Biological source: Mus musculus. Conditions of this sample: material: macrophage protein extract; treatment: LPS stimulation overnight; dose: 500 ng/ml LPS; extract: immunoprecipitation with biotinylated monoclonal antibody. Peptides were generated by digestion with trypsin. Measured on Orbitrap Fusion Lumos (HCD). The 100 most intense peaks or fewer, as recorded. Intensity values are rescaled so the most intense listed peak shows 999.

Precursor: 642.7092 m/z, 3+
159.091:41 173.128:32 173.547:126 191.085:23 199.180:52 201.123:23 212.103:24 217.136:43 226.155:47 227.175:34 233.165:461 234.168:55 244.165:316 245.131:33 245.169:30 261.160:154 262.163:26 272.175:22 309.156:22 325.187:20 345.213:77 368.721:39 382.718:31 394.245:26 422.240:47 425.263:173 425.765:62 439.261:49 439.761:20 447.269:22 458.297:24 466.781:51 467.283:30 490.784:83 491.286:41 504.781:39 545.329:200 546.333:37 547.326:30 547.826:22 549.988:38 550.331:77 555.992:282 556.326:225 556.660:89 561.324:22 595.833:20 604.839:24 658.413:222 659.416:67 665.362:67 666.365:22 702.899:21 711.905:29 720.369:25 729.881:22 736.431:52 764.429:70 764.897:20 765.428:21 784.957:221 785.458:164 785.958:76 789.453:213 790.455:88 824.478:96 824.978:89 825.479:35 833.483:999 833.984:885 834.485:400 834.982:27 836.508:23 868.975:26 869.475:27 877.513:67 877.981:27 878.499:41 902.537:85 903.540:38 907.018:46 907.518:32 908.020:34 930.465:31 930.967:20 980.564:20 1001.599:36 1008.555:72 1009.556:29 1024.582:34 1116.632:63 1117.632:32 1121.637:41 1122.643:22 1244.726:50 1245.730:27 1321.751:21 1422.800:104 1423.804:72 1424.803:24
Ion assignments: y2+ +PK 244.165, y3+ +T 345.213, y4+ +L 458.297, y5+ +S 545.329, y6+ +I 658.413, y7+ +M 789.453, y8+ +L 902.537, y9+ +V 1001.599, y10+ +D 1116.632, y11+ +K 1244.726, y13++ +NI 736.431, y14++ +P 784.957, y15++ +P 833.483, y15+++ 555.992, y16++ +F 907.018, b2+ +IF 261.160, b9+ 1024.582, y2-H2O+ 226.155, y15-H2O++ 824.478, b6-NH3+ 665.362, a2+ 233.165, int IS-CO 173.128, int IS 201.123, int PN 212.103, int FP 245.131, int PPN 309.156, int PNI 325.187, int PPNI 422.240, int PPNIK 550.331, a2+ iso1 234.168, y2+ iso1 245.169, b2+ iso1 262.163, y5+ iso1 546.333, y15+++ iso1 556.326, y15+++ iso2 556.660, y6+ iso1 659.416, b6-NH3+ iso1 666.365, y14++ iso1 785.458, y14++ iso2 785.958, y7+ iso1 790.455, y15-H2O++ iso1 824.978, y15-H2O++ iso2 825.479, y15++ iso1 833.984, y15++ iso2 834.485, y15++ iso3 834.982, y8+ iso1 903.540, y16++ iso1 907.518, y16++ iso2 908.020, y10+ iso1 1117.632, y11+ iso1 1245.730
Plausible peptides: {"IFPPNIKDVLMISLTPK": "99%"}
Molecular formula: C91H152N20O23S
Mass error: -0.1 ppm
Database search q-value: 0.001
Measured neutral mass: 1925.106 Da